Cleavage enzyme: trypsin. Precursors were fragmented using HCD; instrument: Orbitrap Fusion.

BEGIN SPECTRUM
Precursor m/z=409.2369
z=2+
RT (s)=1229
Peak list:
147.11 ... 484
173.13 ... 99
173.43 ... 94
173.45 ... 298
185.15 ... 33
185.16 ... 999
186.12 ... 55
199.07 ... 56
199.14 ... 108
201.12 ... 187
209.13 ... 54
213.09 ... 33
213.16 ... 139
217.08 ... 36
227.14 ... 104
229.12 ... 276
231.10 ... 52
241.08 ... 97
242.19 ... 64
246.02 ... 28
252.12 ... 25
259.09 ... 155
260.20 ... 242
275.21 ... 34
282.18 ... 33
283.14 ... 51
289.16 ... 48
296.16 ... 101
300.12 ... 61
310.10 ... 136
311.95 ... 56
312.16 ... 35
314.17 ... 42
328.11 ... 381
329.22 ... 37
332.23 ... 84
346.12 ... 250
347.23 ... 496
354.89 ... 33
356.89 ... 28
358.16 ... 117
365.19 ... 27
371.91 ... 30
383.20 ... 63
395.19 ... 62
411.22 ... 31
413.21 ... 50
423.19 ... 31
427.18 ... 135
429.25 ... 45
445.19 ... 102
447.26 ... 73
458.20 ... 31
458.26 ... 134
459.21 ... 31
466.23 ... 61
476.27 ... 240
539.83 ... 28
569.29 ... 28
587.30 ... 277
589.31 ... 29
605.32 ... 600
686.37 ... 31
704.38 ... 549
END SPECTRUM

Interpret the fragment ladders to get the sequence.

Precursor neutral mass is 816.459 Da (m/z 409.2369, charge state 2+).

y-ion ladder, read starting at the C-terminus, from H2O plus a proton (19.018):
y1 147.11: +128.09 = K
y2 260.20: +113.09 = L/I
y3 347.23: +87.03 = S
y4 476.27: +129.04 = E
y5 605.32: +129.05 = E
y6 704.38: +99.06 = V
Step from the last y ion to MH+: 113.09 = L/I

The matched peptide reads IVEESLK and has a calculated mass of 816.459 Da. Note that the steps do not separate L from I.

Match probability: 0.99
Ion assignments:
185.16 a2
605.32 y5
704.38 y6
347.23 y3
147.11 y1
328.11 EES-H2O internal
587.30 y5-H2O
229.12 VE internal
346.12 EES internal
260.20 y2
476.27 y4
201.12 SL internal
259.09 EE internal
213.16 b2
458.26 y4-H2O
358.16 VEE internal
445.19 VEES internal
173.13 SL-CO internal
241.08 EE-H2O internal
242.19 y2-H2O
199.07 ES-H2O internal
231.10 EE-CO internal
329.22 y3-H2O
217.08 ES internal
686.37 y6-H2O
459.21 EESL internal